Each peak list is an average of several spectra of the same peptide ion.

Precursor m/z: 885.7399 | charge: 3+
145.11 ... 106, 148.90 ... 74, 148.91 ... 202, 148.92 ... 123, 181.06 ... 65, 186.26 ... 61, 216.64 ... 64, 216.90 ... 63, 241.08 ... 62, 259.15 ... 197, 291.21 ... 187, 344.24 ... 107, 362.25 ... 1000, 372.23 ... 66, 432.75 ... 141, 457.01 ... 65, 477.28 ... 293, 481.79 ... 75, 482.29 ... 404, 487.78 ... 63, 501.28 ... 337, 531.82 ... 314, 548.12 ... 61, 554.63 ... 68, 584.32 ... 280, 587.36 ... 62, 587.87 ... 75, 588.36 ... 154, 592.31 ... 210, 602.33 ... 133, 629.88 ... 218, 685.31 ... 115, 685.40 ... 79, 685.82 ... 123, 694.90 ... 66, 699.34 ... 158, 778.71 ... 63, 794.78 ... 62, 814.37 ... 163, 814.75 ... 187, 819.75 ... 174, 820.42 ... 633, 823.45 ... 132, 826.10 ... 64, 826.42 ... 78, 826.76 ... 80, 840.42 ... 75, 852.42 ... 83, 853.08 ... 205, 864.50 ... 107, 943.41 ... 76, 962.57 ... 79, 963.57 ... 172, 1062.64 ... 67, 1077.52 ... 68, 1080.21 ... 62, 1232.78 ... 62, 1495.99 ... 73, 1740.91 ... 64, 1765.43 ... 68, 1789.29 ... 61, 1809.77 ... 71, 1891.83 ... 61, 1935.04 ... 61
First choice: (itraq4)-NIET(ph)DDEEET(ph)LVVK(itraq4)DDAK(itraq4)
Match confidence: secure, 99%
Calculated mass: 2654.1978 Da
Explained intensity: 58%
Bonds covered: 11 of 17
Order taken from the database: T4-T10
Labelled peaks: y2 (362.25); y6^2+ (482.29); b3 (501.28); y7^2+ (531.82); y3 (477.28); b4-98 (584.32); y9-98^2+ (629.88); y4 (592.31); p-98^3+ (853.08); b1 (259.15); y1 (291.21); y6 (963.57); b6-98 (814.37); b5-98 (699.34); y8^2+ (588.36); y5^2+ (432.75); int. VK(itraq4)DD (602.33); y12-98^2+ (823.45); a2 (344.24); y5 (864.50); whole tag (145.11); b7-98 (943.41); y7 (1062.64); b2 (372.23)

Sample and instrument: The sample originates from Plasmodium falciparum. The experiment used HCD for fragmentation.